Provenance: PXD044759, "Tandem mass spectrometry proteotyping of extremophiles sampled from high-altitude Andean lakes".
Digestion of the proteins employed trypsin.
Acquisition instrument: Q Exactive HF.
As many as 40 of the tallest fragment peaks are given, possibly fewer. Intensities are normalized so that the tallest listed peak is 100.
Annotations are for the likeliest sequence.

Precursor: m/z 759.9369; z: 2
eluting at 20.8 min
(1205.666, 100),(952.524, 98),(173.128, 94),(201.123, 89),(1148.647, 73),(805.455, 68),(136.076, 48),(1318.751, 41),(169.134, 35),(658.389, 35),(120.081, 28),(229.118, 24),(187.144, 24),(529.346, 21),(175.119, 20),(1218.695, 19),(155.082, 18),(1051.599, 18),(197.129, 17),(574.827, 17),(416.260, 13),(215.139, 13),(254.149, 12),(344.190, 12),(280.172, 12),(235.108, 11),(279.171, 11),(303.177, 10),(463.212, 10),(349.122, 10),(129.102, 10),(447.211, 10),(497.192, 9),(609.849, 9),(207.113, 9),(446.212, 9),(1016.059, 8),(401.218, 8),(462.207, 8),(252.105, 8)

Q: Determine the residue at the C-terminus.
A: Arginine [R].

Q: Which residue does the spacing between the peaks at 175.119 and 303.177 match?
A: A difference of 128.058 is observed; it matches glutamine (Q), residue mass 128.059.

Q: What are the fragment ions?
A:
1205.666	y10
952.524	y7
173.128	a2
201.123	b2
1148.647	y9
805.455	y6
1318.751	y11
169.134	internal-PV-CO
658.389	y5
120.081	Imm-F
529.346	y4
175.119	y1
155.082	internal-GP
1051.599	y8
197.129	internal-PV
574.827	y9++
416.260	y3
254.149	internal-GPV
303.177	y2
401.218	internal-GPVF

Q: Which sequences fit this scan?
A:
- TVIGPVFFEIIQR	firm, 99%

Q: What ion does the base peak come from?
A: The ion y10 gives the peak at m/z 1205.666; it corresponds to the last 10 residues (GPVFFEIIQR), charge 1+.

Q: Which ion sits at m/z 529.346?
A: m/z 529.346 = y4; the last 4 residues (IIQR), charge 1+.

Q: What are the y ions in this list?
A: y1, y2, y3, y4, y5, y6, y7, y8, y9, y10 and y11.

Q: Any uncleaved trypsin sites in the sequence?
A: No site was missed.